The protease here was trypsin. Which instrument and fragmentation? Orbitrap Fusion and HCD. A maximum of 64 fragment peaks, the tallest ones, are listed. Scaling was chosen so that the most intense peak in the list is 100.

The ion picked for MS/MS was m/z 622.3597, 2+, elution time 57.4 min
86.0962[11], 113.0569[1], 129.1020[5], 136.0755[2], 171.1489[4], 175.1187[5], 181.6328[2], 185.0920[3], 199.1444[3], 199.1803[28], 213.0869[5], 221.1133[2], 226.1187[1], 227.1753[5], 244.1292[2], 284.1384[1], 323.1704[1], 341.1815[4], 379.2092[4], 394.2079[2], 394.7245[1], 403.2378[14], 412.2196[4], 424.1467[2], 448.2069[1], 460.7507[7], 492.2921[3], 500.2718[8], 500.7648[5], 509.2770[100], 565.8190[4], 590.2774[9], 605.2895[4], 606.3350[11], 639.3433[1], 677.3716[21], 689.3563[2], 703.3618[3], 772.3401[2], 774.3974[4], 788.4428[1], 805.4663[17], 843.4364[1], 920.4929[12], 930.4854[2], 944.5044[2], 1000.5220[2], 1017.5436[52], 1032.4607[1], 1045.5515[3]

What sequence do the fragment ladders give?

The precursor sits at m/z 622.3597 with charge 2+, so the neutral mass is 1242.705 Da.

y series, C-terminal end first, starting from the mass of water plus a proton (19.018):
y1 175.1187: +156.1009 = R
y3 379.2092: +204.0905 = a mass that would fit F + G
y4 492.2921: +113.0829 = L/I
y5 606.3350: +114.0429 = N
y6 677.3716: +71.0366 = A
y7 805.4663: +128.0947 = K
y8 920.4929: +115.0266 = D
y9 1017.5436: +97.0507 = P
End of the y ladder to MH+: 226.17 = a gap consistent with L/I + L/I

The steps fix [gap 226.17]PDKANL[gap 204.0905]R, where a mass stands for residues that they leave open. Any L could be I.

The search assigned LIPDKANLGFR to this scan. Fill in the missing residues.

226.17 Da is LI, whose residues add up to 226.168.
204.0905 Da is GF, whose residues add up to 204.090.
Total: 1242.708 Da calculated, 1242.705 Da from the precursor.

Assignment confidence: confident, 99%
Labelled peaks:
509.2770 → y9^2
1017.5436 → y9
199.1803 → a2
677.3716 → y6
805.4663 → y7
403.2378 → y7^2
920.4929 → y8
86.0962 → imm. L/I
606.3350 → y5
500.2718 → y9-H2O^2
460.7507 → y8^2
213.0869 → internal PD
175.1187 → y1
227.1753 → b2
500.7648 → y9-NH3^2
341.1815 → internal PDK
379.2092 → y3
565.8190 → y10^2
412.2196 → internal PDKA
185.0920 → internal PD-CO
492.2921 → y4
244.1292 → internal DK
1000.5220 → y9-NH3
394.7245 → y7-NH3^2
639.3433 → internal PDKANL
788.4428 → y7-NH3